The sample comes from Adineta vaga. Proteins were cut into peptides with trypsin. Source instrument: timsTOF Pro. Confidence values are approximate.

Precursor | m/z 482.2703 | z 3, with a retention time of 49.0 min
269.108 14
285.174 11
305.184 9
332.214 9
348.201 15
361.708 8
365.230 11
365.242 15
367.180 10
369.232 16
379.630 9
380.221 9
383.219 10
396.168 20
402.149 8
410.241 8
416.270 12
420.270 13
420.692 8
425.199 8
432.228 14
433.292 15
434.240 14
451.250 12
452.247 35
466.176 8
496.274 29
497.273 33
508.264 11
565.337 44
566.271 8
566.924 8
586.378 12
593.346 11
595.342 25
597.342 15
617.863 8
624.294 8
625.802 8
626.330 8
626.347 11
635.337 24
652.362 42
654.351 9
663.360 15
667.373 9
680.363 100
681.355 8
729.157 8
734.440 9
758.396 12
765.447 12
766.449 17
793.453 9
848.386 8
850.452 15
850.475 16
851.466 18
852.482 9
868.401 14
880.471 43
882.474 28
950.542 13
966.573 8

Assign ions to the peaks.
[(305.184, "y3"), (452.247, "y4"), (565.337, "y5"), (680.363, "y6"), (793.453, "y7"), (850.475, "y8"), (365.230, "b3"), (496.274, "b4"), (595.342, "b5"), (652.362, "b6"), (765.447, "b7"), (383.219, "b7^2"), (880.471, "b8"), (497.273, "b9^2"), (434.240, "y4-18"), (348.201, "b3-17"), (635.337, "b6-17"), (432.228, "b8-17^2"), (852.482, "a8"), (269.108, "HM internal"), (425.199, "HMVG internal")]

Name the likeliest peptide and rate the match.
#1 KVHMVGIDIFTGK: 0.99

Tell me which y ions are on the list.
y3, y4, y5, y6, y7 and y8.

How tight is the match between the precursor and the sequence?
The theoretical m/z is 482.2709, which gives an error of -1.2 ppm.

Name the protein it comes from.
Eukaryotic translation initiation factor 5A (BJG266_LOCUS18455, A0A815ARL5, Adineta steineri), residues 64 to 76 (shared; other genes: 3).